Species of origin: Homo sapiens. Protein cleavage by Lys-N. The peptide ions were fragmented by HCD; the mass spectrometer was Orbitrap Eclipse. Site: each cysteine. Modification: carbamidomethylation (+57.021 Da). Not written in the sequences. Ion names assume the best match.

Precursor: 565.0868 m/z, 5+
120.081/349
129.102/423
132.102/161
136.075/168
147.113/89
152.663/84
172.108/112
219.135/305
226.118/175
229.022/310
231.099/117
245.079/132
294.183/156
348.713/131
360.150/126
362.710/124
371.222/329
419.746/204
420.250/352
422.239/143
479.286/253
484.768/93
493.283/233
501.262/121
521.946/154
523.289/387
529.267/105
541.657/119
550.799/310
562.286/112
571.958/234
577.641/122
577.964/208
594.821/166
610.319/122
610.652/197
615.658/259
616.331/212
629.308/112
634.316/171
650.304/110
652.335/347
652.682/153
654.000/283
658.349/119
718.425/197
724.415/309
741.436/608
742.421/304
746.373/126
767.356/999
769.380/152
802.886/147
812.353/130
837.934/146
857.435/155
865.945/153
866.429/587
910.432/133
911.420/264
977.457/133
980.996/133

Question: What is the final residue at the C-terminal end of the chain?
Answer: That is lysine (K).

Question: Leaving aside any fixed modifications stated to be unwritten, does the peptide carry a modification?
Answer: No, there is none to report.

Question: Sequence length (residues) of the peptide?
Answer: Peptide length = 25 residues.

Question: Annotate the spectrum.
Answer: 147.113 -> y1 +K, 294.183 -> y2 +F, 422.239 -> y3 +Q, 523.289 -> y4 +T, 652.335 -> y5 +E, 767.356 -> y6 +D, 866.429 -> y7 +V, 741.436 -> b7, 371.222 -> b7^2, 419.746 -> b8^2 +P, 493.283 -> b9^2 +F, 550.799 -> b10^2 +D, 658.349 -> b12^2 +SK, 865.945 -> b16^2, 577.641 -> b16^3, 652.682 -> b18^3 +PQ, 129.102 -> y1-H2O, 634.316 -> y5-H2O, 977.457 -> y8-NH3, 910.432 -> y16-NH3^2, 724.415 -> b7-NH3, 362.710 -> b7-NH3^2, 484.768 -> b9-NH3^2, 857.435 -> b16-NH3^2, 226.118 -> PQ internal, 231.099 -> TE internal, 245.079 -> DE internal, 120.081 -> Imm-F

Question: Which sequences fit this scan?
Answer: KSRVVGNPFDSKTEQGPQVDETQFK [confident]

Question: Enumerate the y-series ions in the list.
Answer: y1, y2, y3, y4, y5, y6 and y7.

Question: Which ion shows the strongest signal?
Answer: At m/z 767.356: y6, corresponding to the last 6 residues (DETQFK), charge 1+.

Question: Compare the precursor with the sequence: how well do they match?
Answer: Expected m/z 565.0881; deviation -2.3 ppm.

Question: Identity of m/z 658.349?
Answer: The annotation at m/z 658.349 is b12^2, which stands for the first 12 residues (KSRVVGNPFDSK), charge 2+.